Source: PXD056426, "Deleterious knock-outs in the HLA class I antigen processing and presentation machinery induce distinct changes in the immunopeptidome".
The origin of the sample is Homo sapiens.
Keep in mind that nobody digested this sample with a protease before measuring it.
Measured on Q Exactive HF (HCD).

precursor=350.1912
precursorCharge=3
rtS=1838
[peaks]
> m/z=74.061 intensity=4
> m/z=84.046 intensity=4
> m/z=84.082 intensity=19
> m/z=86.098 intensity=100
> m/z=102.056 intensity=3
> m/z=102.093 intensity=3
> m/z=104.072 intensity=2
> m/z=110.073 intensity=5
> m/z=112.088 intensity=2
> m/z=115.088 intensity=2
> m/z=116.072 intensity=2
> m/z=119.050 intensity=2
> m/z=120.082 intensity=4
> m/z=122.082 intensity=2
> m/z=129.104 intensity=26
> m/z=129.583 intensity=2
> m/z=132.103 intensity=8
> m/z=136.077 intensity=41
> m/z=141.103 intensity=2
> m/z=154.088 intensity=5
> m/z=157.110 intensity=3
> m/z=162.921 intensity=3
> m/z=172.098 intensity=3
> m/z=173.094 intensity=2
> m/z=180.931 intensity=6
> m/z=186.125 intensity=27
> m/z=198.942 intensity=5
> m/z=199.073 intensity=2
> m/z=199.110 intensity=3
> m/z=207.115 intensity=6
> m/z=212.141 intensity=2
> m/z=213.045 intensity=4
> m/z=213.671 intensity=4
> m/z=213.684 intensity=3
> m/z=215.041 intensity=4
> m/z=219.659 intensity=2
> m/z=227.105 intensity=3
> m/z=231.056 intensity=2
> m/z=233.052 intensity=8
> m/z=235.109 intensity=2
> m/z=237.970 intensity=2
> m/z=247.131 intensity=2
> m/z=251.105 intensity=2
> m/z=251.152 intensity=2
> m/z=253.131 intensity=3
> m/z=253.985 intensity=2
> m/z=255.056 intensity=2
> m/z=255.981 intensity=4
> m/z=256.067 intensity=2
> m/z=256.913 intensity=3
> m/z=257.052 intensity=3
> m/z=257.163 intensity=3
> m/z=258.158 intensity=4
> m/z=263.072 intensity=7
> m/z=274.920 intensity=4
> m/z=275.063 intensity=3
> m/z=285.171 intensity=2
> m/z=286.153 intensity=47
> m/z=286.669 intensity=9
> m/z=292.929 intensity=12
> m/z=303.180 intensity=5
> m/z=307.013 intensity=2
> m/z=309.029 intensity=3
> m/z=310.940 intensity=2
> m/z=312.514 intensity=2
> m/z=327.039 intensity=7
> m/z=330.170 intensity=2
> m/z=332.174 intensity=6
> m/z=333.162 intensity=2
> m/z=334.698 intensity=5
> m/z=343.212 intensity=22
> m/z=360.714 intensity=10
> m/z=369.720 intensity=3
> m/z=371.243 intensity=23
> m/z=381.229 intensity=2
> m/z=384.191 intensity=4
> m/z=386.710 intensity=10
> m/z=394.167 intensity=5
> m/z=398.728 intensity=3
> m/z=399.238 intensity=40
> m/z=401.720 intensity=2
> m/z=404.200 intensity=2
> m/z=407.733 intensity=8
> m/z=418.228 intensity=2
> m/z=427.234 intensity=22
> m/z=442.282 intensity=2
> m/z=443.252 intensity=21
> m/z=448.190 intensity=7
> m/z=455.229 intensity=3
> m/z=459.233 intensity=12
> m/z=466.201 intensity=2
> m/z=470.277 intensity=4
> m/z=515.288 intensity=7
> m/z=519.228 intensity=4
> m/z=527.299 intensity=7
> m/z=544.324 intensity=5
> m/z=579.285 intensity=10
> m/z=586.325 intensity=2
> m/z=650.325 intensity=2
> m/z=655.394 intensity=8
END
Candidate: REIAGKM(ox)DL (confident)
Modifications: oxidation on M7
Chemical formula: C43H77N13O15S
Calculated monoisotopic mass: 1047.5383 Da
Precursor error: +12.8 ppm
Intensity explained: 45%
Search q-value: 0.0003
Protein's organism: Homo sapiens
Measured neutral mass: 1047.552 Da
Interpreted peaks: 84.046 is imm E-H2O, 84.082 is imm K-NH3, 86.098 is imm L/I, 102.056 is imm E, 112.088 is imm R-NH3, 132.103 is y1, 247.131 is y2, 257.163 is internal AGK, 258.158 is a2, 286.153 is b2, 330.170 is y3-CH4SO, 333.162 is internal GKM(ox), 371.243 is a3, 381.229 is b3-H2O, 394.167 is y3, 399.238 is b3, 401.720 is b7 2+, 404.200 is internal AGKM(ox), 442.282 is a4, 448.190 is internal GKM(ox)D, 459.233 is b8 2+, 470.277 is b4, 515.288 is y5-CH4SO, 527.299 is b5, 579.285 is y5, 586.325 is y6-CH4SO, 650.325 is y6, 655.394 is b6